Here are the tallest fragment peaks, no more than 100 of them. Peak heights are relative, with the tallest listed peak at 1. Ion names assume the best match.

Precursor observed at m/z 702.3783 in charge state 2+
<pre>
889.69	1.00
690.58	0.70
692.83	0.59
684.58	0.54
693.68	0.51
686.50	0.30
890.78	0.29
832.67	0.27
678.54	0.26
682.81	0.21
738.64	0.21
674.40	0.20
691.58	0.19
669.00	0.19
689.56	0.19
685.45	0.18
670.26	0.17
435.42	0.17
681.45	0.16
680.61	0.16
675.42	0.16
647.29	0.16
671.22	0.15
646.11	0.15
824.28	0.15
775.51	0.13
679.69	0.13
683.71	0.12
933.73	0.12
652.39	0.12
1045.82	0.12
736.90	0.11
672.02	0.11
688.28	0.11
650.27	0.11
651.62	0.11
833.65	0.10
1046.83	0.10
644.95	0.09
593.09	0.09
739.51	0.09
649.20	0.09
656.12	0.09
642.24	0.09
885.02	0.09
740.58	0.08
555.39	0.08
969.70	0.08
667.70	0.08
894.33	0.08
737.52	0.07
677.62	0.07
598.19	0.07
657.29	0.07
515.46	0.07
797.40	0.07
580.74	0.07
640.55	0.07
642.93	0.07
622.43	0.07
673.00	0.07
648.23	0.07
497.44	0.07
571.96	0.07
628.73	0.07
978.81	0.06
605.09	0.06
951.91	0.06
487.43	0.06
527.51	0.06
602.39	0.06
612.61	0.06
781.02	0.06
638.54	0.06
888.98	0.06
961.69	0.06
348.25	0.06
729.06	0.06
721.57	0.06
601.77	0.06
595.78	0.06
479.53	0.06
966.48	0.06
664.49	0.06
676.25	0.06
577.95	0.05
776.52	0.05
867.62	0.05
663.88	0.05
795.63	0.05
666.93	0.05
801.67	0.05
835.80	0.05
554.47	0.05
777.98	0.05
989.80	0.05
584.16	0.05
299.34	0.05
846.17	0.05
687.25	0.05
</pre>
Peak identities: y5 (435.42), a6 (487.43), b6-H2O (497.44), b6 (515.46), b7-H2O (554.47), y16++ (646.11), b9 (686.50), y9 (775.51), y9 13C (776.52), y10 (832.67), y10 13C (833.65), y11 (889.69), y11 13C (890.78), b12 (969.70), y13 (1045.82), y13 13C (1046.83)
Ranked matches:
1. IGSTGVGGGALVSGSGK | 0.99
Mods: none
Molecular formula: C58H102N18O22
Monoisotopic mass: 1402.7416 Da
Bonds covered: 7 of 16
From protein: dolichyl-diphosphooligosaccharide--protein glycotransferase (STT3A, D8SK97)
Position in protein: 7-23

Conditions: The sample analysed here came from Selaginella moellendorffii. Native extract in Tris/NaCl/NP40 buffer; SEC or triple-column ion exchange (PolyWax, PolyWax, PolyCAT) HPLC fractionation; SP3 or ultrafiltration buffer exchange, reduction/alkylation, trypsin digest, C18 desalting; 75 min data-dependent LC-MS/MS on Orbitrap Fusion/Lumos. Protein digestion was performed with trypsin. Data acquired on Orbitrap Fusion Lumos. Fragment m/z values are accurate only to about 0.5.